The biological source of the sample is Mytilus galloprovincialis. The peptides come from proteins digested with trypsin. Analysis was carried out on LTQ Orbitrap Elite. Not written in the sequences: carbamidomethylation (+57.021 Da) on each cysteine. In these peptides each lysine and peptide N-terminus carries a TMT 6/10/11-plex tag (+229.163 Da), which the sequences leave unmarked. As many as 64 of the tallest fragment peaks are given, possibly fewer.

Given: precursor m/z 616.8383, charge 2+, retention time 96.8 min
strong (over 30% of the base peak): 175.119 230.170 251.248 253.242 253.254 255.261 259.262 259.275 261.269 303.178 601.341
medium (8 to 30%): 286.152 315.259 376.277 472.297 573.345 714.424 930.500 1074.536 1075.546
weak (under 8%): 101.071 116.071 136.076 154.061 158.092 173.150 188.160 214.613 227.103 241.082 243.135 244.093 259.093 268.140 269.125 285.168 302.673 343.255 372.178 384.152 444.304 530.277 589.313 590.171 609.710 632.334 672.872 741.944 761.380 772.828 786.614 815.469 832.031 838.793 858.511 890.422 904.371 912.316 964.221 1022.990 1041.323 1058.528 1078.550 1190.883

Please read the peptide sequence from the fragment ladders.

Precursor (2+) at m/z 616.8383: neutral mass 1231.662 Da.

The y series is read from the C-terminus and starts from water plus a proton (19.018):
y1 175.119: +156.101 = R
y2 303.178: +128.059 = Q
y 632.334: +329.156 = a stretch that the mass alone does not identify
y 761.380: +129.046 = E
y 890.422: +129.042 = E
Difference between MH+ and the last y ion: 342.25 = L/I with the terminal +229.16

b series, read from the N-terminus, starting from a proton (1.007):
b1 343.255: +342.248 = L/I with the terminal +229.16
b2 472.297: +129.042 = E
b3 601.341: +129.044 = E
b4 714.424: +113.083 = L/I
b5 815.469: +101.045 = T
b6 930.500: +115.031 = D
From the final b ion to the full peptide (MH+, water subtracted): 284.16 = a gap that may be Q + R (this step gives no order)

Answer: the peptide is LEELTDQR, with calculated mass 1231.661 Da. Telling L from I takes more than these masses.

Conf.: 0.99
Fragment ions: y2 at 303.178, cleaved tag at 230.170, b3 at 601.341, y1 at 175.119, a3 at 573.345, b2 at 472.297, b6 at 930.500, y2-NH3 at 286.152, a1 at 315.259, b4 at 714.424, y1-NH3 at 158.092, y7 at 890.422, b1 at 343.255, y6 at 761.380, a2 at 444.304, b5 at 815.469, y5 at 632.334, imm. Q at 101.071, int. EEL at 372.178, y2-H2O at 285.168